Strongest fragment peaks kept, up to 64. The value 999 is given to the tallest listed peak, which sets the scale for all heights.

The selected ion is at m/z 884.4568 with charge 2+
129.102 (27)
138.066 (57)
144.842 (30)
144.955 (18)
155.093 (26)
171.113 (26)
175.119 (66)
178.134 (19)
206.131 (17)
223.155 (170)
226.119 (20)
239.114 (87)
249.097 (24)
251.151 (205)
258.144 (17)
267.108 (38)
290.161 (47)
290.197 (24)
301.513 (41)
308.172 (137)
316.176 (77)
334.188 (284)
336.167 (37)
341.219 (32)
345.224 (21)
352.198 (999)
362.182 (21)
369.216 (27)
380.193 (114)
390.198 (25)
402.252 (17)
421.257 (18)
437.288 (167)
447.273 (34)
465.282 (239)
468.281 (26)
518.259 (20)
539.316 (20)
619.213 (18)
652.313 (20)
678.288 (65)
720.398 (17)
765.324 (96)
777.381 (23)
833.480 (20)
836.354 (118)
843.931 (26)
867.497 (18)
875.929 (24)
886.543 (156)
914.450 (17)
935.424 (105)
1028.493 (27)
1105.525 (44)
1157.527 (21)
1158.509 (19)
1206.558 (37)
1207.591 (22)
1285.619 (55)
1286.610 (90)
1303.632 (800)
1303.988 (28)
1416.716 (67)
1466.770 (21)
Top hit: ITHLPTGIVASC(cam)QNEK [99%]
Modified residues: carbamidomethylation on C12; Theoretical neutral mass: 1766.8985 Da; Error: +0.3 ppm; Explained intensity: 76%; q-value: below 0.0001; Precursor neutral mass: 1766.899 Da; Stretches of unproven order: I1-T2, N14-K16
Interpreted peaks: [(352.198, "b3"), (1303.632, "y12"), (334.188, "b3-18"), (465.282, "b4"), (251.151, "internal HL"), (223.155, "internal HL-28"), (437.288, "a4"), (836.354, "y7"), (935.424, "y8"), (765.324, "y6"), (1286.610, "y12-17"), (239.114, "internal TH"), (1416.716, "y13"), (678.288, "y5"), (1285.619, "y12-18"), (1105.525, "y10"), (1206.558, "y11"), (447.273, "b4-18"), (341.219, "internal GIVA"), (129.102, "y1-18"), (171.113, "internal GI"), (468.281, "internal PTGIV"), (390.198, "y3"), (875.929, "precursor-17(2+)"), (777.381, "y14(2+)"), (833.480, "b8"), (539.316, "internal PTGIVA"), (518.259, "y4"), (652.313, "y12(2+)"), (258.144, "y2-18"), (720.398, "b7")]

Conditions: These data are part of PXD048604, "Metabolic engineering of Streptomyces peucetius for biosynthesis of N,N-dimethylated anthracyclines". Derived from Streptomyces peucetius subsp. caesius. Protein digestion was performed with trypsin. The instrument was Q Exactive HF, and the fragmentation method was HCD.